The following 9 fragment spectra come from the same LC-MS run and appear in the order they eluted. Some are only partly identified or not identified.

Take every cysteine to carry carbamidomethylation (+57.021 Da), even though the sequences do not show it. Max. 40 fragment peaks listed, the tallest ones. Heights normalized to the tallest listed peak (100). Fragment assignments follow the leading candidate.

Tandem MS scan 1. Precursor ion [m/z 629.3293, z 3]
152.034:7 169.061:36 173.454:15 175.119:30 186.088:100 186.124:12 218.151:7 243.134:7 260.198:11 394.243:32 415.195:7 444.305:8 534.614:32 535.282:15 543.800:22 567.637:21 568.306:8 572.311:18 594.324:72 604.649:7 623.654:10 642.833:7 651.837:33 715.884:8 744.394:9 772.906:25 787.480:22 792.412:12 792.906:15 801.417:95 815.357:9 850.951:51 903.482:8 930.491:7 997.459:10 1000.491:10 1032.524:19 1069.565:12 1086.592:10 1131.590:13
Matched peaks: 175.119 (y1), 444.305 (y3), 787.480 (y6), 394.243 (y6 2+), 1086.592 (y9), 543.800 (y9 2+), 594.324 (y10 2+), 651.837 (y11 2+), 715.884 (y12 2+), 744.394 (y13 2+), 772.906 (y14 2+), 801.417 (y15 2+), 534.614 (y15 3+), 850.951 (y16 2+), 567.637 (y16 3+), 186.088 (b2), 1069.565 (y9-NH3), 535.282 (y9-NH3 2+), 642.833 (y11-H2O 2+), 792.412 (y15-H2O 2+), 792.906 (y15-NH3 2+), 169.061 (b2-NH3), 623.654 (precursor-NH3 3+), 186.124 (internal GK), 243.134 (internal LE)
Plausible peptides:
- GQVGGGKDTPSDTLELRR - confident
Formula: C77H132N26O29
Species: Fusobacterium nucleatum
Stretches of unproven order: G1-Q2, P10-D12, T13-E15, L16-R17

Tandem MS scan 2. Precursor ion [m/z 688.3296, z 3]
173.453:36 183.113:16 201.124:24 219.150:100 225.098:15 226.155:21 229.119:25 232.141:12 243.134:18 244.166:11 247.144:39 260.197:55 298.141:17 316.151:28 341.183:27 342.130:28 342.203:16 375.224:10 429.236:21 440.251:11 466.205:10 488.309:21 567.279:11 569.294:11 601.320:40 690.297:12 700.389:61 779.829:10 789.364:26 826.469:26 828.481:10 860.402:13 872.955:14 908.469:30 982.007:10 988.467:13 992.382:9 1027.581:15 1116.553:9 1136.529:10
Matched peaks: 260.197 (y2), 375.224 (y3), 601.320 (y5), 826.469 (y7), 229.119 (b2), 201.124 (a2), 342.130 (internal PED), 567.279 (internal PKPED)
Plausible peptides:
- LDQYDSHSYQPKPEDIK - fairly confident
Formula: C91H135N23O32
Species: Fusobacterium nucleatum
Stretches of unproven order: L1-D2, Q3-Q10, P11-K12, P13-E14, I16-K17

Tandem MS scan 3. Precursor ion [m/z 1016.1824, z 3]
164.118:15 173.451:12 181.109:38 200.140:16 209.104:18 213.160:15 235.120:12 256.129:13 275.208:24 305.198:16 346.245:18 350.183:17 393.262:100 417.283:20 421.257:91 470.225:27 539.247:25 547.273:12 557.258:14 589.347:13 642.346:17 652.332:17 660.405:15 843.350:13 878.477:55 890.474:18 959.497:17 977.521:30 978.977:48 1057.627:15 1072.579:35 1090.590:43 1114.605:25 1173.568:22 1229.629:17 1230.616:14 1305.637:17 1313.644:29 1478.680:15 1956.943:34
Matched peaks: 275.208 (y2), 346.245 (y3), 417.283 (y4), 660.405 (y7), 878.477 (y9), 1114.605 (y11), 1229.629 (y12), 1956.943 (y19), 978.977 (y19 2+), 1313.644 (y26 2+), 213.160 (b2), 421.257 (b4), 589.347 (b6), 890.474 (b9), 1090.590 (b11), 959.497 (b10-H2O), 1072.579 (b11-H2O), 393.262 (a4), 181.109 (internal AH-CO), 200.140 (internal AK), 209.104 (internal AH), 235.120 (internal HP), 256.129 (internal PAS), 470.225 (internal PASVD), 557.258 (internal PASVDS)
Plausible peptides:
- VLAHPASVDSIPTSANQEDHVSMGSVAAKK - fairly confident
Formula: C129H212N38O45S
Species: Fusobacterium nucleatum
Stretches of unproven order: V1-L2, A3-H4, P5-A6, S7-D9, S10-I11, P12-E18, H20-V21, S22-M23, G24-V26

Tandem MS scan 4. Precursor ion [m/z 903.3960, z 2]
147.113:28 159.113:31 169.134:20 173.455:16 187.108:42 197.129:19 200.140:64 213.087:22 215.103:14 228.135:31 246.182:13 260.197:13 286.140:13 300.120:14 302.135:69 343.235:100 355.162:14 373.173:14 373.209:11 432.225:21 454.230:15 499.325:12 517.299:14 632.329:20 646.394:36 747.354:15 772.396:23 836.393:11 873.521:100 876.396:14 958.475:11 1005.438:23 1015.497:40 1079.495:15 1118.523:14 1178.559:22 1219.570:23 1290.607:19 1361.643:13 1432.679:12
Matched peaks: 632.329 (y5), 836.393 (y7), 1079.495 (y9), 772.396 (y7-CH4SO), 958.475 (y8-CH4SO), 1005.438 (y8-NH3), 1015.497 (y9-CH4SO), 1178.559 (y10-CH4SO)
Plausible peptides:
- YPDSTYGWGM(+15.99)LNTER - tentative

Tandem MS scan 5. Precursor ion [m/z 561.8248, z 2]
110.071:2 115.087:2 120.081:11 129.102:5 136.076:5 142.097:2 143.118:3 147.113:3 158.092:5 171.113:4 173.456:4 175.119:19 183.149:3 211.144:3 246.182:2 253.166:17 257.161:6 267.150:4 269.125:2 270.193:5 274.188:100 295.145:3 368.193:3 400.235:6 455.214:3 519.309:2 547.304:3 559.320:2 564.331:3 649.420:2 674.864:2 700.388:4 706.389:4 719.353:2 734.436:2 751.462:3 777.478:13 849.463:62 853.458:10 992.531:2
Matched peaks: 175.119 (y1), 274.188 (y2), 559.320 (y5), 706.389 (y6), 853.458 (y7), 270.193 (b2), 564.331 (b4), 734.436 (b6), 849.463 (b7), 158.092 (y1-NH3), 257.161 (y2-NH3), 992.531 (y8-NH3), 253.166 (b2-NH3), 400.235 (b3-NH3), 547.304 (b4-NH3), 143.118 (internal IG-CO), 171.113 (internal IG), 267.150 (internal FF-CO), 295.145 (internal FF), 120.081 (Imm-F)
Plausible peptides:
- LRFFIGDVR - confident
Formula: C53H83N15O12
Species: Fusobacterium nucleatum
Stretches of unproven order: L1-R2, I5-G6

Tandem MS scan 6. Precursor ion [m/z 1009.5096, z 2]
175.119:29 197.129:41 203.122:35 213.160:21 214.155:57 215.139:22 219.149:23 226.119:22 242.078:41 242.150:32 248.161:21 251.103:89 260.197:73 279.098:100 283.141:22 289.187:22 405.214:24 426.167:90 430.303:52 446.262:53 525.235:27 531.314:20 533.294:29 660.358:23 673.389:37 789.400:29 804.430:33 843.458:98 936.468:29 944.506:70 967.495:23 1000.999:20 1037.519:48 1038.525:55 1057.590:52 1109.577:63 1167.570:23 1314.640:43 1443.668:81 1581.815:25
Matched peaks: 260.197 (y2), 430.303 (y4), 673.389 (y7), 804.430 (y8), 967.495 (y9), 1038.525 (y10), 1167.570 (y11), 1314.640 (y12), 242.150 (b2), 405.214 (b3), 214.155 (a2), 1000.999 (precursor-NH3 2+)
Plausible peptides:
- QLYGNKFEAYMGADGILK - confident
Formula: C92H140N22O27S
Species: Fusobacterium nucleatum
Stretches of unproven order: Q1-L2, G4-K6, G12-D14, G15-I16, L17-K18

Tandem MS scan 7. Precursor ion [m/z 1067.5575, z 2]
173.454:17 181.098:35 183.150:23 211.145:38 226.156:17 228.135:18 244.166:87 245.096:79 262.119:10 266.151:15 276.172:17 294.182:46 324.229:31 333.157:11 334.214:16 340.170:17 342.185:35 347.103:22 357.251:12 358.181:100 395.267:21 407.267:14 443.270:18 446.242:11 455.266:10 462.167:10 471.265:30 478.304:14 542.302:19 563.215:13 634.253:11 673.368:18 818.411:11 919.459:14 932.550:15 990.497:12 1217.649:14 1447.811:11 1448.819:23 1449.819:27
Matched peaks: 244.166 (y2), 357.251 (y3), 818.411 (y7), 919.459 (y8), 990.497 (y9), 245.096 (b2), 358.181 (b3), 471.265 (b4), 542.302 (b5), 226.156 (y2-H2O), 181.098 (b2-CH4SO), 294.182 (b3-CH4SO), 340.170 (b3-H2O), 407.267 (b4-CH4SO), 478.304 (b5-CH4SO), 443.270 (a4), 324.229 (internal PLI), 333.157 (internal AFN), 395.267 (internal PLIA), 446.242 (internal IAFN), 455.266 (internal NINL), 462.167 (internal TNMD)
Plausible peptides:
- M(+15.99)PLIAFNINLATTNMDIPK picked at isotope +1 - fairly confident
Formula: C95H157N23O28S2
Stretches of unproven order: M1-P2, F6-L10, T13-D16, P18-K19

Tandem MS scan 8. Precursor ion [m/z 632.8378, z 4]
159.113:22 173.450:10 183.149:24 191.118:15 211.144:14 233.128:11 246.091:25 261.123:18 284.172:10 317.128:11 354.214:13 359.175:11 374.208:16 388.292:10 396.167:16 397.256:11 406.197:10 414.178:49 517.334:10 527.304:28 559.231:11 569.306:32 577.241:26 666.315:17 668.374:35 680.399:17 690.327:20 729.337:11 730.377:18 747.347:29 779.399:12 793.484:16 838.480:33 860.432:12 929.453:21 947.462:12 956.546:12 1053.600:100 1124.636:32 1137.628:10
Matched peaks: 388.292 (y3), 517.334 (y4), 680.399 (y5), 793.484 (y6), 956.546 (y7), 1053.600 (y8), 527.304 (y8 2+), 1124.636 (y9), 414.178 (b3), 577.241 (b4), 690.327 (b5), 747.347 (b6), 860.432 (b7), 947.462 (b8), 396.167 (b3-H2O), 559.231 (b4-H2O), 729.337 (b6-H2O), 929.453 (b8-H2O), 233.128 (internal PY-CO), 246.091 (internal GGM), 261.123 (internal PY), 359.175 (internal GGML), 374.208 (internal PYL), 406.197 (internal LYE), 666.315 (internal PYLYE), 779.399 (internal PYLYEL)
Plausible peptides:
- EFHYIGLSVGGMLAPYLYELKK - confident
Formula: C121H182N26O31S
Species: Fusobacterium nucleatum
Stretches of unproven order: E1-H3, V9-L13, L20-K22
Probable second peptide in the scan: FAPIFSVADLGIVGDLHK, 3+, precursor 633.69. Ions: 284.172 (y2), 397.256 (y3), 569.306 (y5), 668.374 (y6), 838.480 (y8), 1137.628 (y11)

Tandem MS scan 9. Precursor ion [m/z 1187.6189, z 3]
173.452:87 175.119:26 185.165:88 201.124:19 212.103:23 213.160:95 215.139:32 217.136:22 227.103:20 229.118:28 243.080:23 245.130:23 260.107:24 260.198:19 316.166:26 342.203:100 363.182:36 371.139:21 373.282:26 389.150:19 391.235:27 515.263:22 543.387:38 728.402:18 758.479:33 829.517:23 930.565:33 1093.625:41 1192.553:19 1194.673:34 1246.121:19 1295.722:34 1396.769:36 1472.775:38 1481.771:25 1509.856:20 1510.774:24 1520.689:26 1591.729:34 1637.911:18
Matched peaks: 260.198 (y2), 373.282 (y3), 543.387 (y5), 758.479 (y7), 829.517 (y8), 930.565 (y9), 1093.625 (y10), 1194.673 (y11), 1295.722 (y12), 1396.769 (y13), 1509.856 (y14), 1637.911 (y16), 213.160 (b2), 342.203 (b3), 185.165 (a2), 201.124 (internal TV), 215.139 (internal LT), 229.118 (internal VE), 260.107 (internal MQ), 371.139 (internal EMQ-H2O), 389.150 (internal EMQ)
Plausible peptides:
- LVEMQSEGGAAGTVHGSLQAGALTTTYTASQGLLLK - fairly confident
Formula: C153H254N42O53S
Stretches of unproven order: L1-V2, M4-A20, G21-A22, S30-Q31, G32-L33, L35-K36

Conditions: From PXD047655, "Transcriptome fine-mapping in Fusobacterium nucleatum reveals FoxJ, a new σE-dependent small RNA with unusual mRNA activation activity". Species of origin: Fusobacterium nucleatum subsp. nucleatum ATCC 23726. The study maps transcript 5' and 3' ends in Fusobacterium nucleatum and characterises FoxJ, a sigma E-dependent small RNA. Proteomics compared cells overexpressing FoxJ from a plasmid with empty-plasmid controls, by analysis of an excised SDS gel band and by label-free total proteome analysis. Sample conditions: strain: ATCC 23726; material: cells; genome: NZ_CP028109.1. Enzyme used for proteolysis: trypsin. Instrument = Orbitrap Fusion; fragmentation = HCD.